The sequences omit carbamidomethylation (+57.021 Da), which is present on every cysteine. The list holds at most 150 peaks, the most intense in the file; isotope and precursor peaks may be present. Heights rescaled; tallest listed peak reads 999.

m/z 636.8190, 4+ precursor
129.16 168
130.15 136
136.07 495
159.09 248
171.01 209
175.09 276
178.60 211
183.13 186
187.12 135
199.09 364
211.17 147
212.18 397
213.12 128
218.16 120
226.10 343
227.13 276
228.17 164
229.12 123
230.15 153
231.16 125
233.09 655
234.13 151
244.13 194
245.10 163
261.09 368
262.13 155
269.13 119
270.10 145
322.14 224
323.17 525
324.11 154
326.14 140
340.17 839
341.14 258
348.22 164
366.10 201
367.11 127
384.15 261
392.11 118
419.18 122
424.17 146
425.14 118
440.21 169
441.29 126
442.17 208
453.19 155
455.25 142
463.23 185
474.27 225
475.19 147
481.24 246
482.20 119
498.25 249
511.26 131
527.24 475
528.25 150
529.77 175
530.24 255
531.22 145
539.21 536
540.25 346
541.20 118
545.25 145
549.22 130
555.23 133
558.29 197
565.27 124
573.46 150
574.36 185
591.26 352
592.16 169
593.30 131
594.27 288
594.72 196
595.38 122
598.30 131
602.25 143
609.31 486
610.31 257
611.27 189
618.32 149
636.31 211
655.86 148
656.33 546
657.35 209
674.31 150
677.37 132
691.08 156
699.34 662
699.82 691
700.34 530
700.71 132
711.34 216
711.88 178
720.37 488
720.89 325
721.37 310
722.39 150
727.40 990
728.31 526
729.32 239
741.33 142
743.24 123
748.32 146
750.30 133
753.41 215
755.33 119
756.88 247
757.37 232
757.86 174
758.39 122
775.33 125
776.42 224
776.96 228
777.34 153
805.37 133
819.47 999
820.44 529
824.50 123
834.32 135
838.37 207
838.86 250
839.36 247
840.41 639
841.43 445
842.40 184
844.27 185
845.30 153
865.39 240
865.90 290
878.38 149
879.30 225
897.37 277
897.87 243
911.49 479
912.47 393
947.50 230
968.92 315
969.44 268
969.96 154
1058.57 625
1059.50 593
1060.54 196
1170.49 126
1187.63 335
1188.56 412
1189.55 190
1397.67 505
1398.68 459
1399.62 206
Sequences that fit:
- QGTPPQPYYDPLEFAIAESHKR	secure, 98%
Chemical formula: C116H170N30O35
Monoisotopic mass: 2543.2445 Da
Intensity explained: 29%
Backbone bonds with an ion: 15 of 21
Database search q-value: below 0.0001
Protein's organism: Trichodesmium erythraeum
Peak assignments: 727.40 is y6, 699.82 is y12^2, 840.41 is y7, 1058.57 is y9, 656.33 is y5, 728.31 is y6 M+1, 1397.67 is y12, 136.07 is Y immonium, 609.31 is b6, 911.49 is y8, 527.24 is y4, 1398.68 is y12 M+1, 841.43 is y7 M+1, 591.26 is b6-H2O, 1187.63 is y10, 968.92 is y16^2, 175.09 is y1, 384.15 is b4, 610.31 is b6 M+1, 756.88 is y13^2, 481.24 is b5, 657.35 is y5 M+1, 838.37 is y14^2, 463.23 is b5-H2O, 440.21 is y3, 592.16 is b6-H2O M+1, 528.25 is y4 M+1, 270.10 is b3-NH3, 269.13 is b3-H2O

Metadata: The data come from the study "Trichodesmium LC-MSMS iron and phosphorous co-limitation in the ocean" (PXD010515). The origin of the sample is Trichodesmium erythraeum IMS101. Conditions of this sample: strain: IMS101. The protein sample was treated with trypsin for digestion. Data were collected on Orbitrap Fusion. Low-resolution MS/MS; allow 0.5 m/z on fragment masses.